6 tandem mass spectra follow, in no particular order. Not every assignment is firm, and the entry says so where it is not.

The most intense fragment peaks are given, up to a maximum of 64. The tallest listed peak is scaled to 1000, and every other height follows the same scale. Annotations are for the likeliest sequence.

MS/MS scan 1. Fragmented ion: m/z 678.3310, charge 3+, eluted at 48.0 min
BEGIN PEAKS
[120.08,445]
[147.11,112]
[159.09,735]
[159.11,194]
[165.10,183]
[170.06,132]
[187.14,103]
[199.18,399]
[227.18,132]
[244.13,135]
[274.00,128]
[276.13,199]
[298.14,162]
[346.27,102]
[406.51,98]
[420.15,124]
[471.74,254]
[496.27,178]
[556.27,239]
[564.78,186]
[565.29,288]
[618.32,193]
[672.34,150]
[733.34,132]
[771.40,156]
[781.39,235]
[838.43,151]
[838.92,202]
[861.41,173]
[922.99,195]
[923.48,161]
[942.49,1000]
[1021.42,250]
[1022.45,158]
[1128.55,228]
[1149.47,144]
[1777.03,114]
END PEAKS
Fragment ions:
y6 618.32
y7 +D 733.34
y9 +GA 861.41
y10 +C[Carbamidomethyl] 1021.42
b2 +FQ 276.13
b6 672.34
b7 +V 771.40
int(PEA) 298.14
int(PEAVV) 496.27
imm(F) 120.08
Suggested sequence: FQPEAVVLQC[Carbamidomethyl]GADSLAGDR, 0.90
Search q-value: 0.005 | Protein: Histone deacetylase (hda-3, G5ECH0) | Location: 251-269

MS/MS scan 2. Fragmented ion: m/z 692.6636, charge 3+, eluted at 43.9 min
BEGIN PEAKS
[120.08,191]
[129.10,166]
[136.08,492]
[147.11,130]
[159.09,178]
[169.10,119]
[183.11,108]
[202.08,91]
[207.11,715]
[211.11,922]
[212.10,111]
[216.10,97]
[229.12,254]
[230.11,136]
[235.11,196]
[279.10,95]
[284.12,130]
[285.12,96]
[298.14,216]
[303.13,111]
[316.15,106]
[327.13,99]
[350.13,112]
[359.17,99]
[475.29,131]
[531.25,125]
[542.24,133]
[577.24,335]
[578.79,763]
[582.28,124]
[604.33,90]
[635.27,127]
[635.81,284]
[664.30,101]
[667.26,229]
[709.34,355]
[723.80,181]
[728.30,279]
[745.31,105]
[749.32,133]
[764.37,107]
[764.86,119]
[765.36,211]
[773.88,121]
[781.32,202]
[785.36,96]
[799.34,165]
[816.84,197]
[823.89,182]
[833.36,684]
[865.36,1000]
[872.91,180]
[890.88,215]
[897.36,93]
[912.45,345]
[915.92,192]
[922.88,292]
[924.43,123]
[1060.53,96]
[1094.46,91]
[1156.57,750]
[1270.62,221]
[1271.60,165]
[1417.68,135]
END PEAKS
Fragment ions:
y1 +K 147.11
y4 +TNL 475.29
y5 +E 604.33
y8 +GNH 912.45
y10 +PF 1156.57
y10++ 578.79
y11 +N 1270.62
y11++ 635.81
y12 +F 1417.68
y12++ 709.34
y14++ +TQ 823.89
y16++ +SN 924.43
b2 +[Acetyl]-SV 229.12
b3 +S 316.15
y1-H2O 129.10
y13-H2O++ 764.37
y13-NH3++ 764.86
y16-NH3++ 915.92
b2-H2O 211.11
b3-H2O 298.14
int(SNT-H2O) 285.12
int(SNT) 303.13
int(FNP) 359.17
imm(F) 120.08
y13-NH3++ M+1 765.36
Suggested sequence: [Acetyl]-SVSNTQFNPFGNHETNLK, 0.99
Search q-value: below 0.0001 | Protein: CID domain-containing protein (rif-1.1, Q9XVR0) | Location: 2-19

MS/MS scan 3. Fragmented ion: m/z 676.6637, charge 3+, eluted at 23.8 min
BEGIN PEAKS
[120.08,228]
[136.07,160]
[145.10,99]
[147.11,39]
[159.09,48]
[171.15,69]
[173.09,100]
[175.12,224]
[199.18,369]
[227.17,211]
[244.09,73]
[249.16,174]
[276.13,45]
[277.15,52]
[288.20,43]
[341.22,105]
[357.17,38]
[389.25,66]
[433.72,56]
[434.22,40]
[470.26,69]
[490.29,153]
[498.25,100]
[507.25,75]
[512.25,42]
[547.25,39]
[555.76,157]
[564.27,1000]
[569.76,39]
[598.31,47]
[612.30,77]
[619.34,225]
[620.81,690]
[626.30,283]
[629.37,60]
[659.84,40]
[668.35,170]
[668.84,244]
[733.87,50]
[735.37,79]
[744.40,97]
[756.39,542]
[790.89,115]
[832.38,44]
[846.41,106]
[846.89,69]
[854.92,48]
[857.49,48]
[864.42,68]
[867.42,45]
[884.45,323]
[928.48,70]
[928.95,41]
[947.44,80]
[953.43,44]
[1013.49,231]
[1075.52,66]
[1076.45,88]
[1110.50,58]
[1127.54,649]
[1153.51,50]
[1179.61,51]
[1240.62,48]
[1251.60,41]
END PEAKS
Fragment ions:
y1 +K 147.11
y6 629.37
y7 +D 744.40
y8 +I 857.49
y14++ 733.87
y15++ +N 790.89
y16++ +Q 854.92
b2 +TA 173.09
b16-NH3++ 846.89
a2 145.10
imm(F) 120.08
imm(Y) 136.07
Suggested sequence: TAFQNNSSSYAIDGRPATK, 0.90
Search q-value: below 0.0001 | Protein: Structural maintenance of chromosomes protein 4 (smc-4, Q20060) | Location: 194-212

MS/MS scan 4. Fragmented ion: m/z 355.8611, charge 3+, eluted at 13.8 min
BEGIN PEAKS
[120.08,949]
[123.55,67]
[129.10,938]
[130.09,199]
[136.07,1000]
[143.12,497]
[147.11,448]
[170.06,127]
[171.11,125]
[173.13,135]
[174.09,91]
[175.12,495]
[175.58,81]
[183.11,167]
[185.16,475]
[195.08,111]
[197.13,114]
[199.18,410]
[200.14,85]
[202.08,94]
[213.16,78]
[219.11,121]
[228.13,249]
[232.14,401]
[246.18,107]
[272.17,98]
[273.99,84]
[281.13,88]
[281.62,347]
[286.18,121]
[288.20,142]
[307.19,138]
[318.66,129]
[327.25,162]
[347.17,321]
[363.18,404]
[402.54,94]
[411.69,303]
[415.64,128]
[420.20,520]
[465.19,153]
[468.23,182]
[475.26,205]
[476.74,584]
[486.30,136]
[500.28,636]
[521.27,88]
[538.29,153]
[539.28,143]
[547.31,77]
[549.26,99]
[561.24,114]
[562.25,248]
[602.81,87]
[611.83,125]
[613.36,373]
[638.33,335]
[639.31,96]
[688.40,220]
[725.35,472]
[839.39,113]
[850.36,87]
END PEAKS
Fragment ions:
y1 +R 175.12
y2 +G 232.14
y3 +D 347.17
y3++ 174.09
y4 +K 475.26
y5 +Y 638.33
y6 +S 725.35
y6++ 363.18
y7 +N 839.39
y7++ 420.20
y8++ +L 476.74
y7-NH3++ 411.69
y8-NH3++ 468.23
a2 199.18
imm(Y) 136.07
Suggested sequence: LLNSYKDGR, 0.99
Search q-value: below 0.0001 | Protein: Mitotic chromosome and X-chromosome-associated protein mix-1 (mix-1, Q09591) | Location: 498-506

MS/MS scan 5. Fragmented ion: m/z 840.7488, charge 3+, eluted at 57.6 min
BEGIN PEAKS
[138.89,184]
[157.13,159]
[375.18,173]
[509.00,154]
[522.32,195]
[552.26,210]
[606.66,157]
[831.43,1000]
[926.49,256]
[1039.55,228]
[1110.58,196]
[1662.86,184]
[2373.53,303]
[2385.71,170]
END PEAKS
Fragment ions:
y4 522.32
y8 926.49
y9 +I 1039.55
y10 +A 1110.58
y15++ 831.43
a2 157.13
int(PPIDE) 552.26
Suggested sequence: ALSDAGGTDAPPIDEAIDAAFPLHR, 0.60

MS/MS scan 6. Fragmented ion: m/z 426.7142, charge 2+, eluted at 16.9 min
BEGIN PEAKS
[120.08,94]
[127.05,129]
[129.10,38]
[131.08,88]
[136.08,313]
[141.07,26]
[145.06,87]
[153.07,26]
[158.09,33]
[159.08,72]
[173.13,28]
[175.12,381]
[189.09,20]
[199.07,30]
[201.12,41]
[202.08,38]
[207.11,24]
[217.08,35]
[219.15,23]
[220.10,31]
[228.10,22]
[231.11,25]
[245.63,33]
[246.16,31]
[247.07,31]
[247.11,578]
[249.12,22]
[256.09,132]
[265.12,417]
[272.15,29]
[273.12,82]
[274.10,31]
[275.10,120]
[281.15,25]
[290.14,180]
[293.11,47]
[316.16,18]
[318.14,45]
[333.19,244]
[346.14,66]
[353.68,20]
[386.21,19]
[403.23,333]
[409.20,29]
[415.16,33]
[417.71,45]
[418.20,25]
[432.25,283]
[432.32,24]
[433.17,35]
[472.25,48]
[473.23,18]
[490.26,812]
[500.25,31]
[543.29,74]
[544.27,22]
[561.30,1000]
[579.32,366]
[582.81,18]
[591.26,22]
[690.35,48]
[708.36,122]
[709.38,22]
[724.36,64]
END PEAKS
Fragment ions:
y1 +R 175.12
y2 +A 246.16
y3 +S 333.19
y4 +V 432.25
y5 +F 579.32
y6 +E 708.36
b2 +GS 145.06
b3 +E 274.10
y1-NH3 158.09
y3-NH3 316.16
y6-H2O 690.35
b2-H2O 127.05
b3-H2O 256.09
precursor-H2O++ 417.71
precursor-NH3++ 418.20
imm(F) 120.08
Suggested sequence: GSEFVSAR, 0.99
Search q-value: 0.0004 | Protein: Splicing factor 3B subunit 1 domain-containing protein (sftb-1, G5EEQ8) | Location: 1064-1071

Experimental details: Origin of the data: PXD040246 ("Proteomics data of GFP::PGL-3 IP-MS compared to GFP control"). In terms of species, the sample is from Caenorhabditis elegans. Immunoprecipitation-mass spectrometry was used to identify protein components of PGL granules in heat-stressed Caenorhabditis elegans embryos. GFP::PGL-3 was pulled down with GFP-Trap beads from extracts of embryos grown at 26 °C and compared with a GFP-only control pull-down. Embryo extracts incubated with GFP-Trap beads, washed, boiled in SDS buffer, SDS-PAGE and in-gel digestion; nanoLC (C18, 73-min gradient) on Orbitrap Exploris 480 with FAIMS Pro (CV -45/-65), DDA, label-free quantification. The protease here was trypsin. How were the spectra acquired? On Orbitrap Exploris 480, using HCD.